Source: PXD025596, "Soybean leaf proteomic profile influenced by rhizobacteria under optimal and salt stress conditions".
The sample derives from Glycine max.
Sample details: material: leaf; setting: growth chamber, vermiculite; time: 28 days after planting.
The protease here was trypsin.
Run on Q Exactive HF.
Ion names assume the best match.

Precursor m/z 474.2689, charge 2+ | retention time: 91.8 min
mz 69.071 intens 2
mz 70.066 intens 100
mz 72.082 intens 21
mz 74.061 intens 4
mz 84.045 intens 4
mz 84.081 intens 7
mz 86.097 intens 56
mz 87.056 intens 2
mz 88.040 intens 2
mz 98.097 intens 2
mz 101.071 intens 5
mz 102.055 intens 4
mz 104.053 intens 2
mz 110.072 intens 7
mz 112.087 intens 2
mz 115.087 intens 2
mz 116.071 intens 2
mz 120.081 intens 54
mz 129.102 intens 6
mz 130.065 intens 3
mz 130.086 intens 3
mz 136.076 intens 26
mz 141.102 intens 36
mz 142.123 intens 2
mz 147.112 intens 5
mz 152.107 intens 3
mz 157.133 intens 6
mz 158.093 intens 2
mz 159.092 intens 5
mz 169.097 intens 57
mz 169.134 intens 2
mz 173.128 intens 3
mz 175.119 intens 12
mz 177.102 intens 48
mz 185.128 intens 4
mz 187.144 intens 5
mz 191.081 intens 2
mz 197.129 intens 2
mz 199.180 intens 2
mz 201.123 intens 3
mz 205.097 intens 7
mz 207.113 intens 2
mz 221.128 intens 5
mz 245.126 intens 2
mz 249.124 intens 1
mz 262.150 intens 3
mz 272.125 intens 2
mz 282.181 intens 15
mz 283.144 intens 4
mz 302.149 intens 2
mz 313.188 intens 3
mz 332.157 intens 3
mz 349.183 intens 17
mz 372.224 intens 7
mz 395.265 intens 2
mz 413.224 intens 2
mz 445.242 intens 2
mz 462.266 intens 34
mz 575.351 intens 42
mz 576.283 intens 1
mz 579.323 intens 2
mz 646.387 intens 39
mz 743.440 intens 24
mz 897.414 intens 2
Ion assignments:
175.119	y1
262.150	y2
349.183	y3
462.266	y4
575.351	y5
646.387	y6
743.440	y7
372.224	y7(2+)
205.097	b2
302.149	b3
158.093	y1-17
245.126	y2-17
332.157	y3-17
445.242	y4-17
177.102	a2
141.102	int(PA-28)
157.133	int(AI-28)
169.097	int(PA)
173.128	int(LS-28)
185.128	int(AI)
201.123	int(LS)
282.181	int(PAI)
395.265	int(PAIL)
70.066	immonium P
86.097	immonium L/I
112.087	immonium R-17
120.081	immonium F
Proposed peptides:
1) GFPAILSSR 0.99
Modifications: none; Molecular formula: C43H70N12O12; Backbone bonds with an ion: 7 of 8; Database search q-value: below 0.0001; Protein: Uncharacterized protein (LOC100800889, I1KYX2); Protein positions: 74-82; Residues whose order the peaks leave open: G1-F2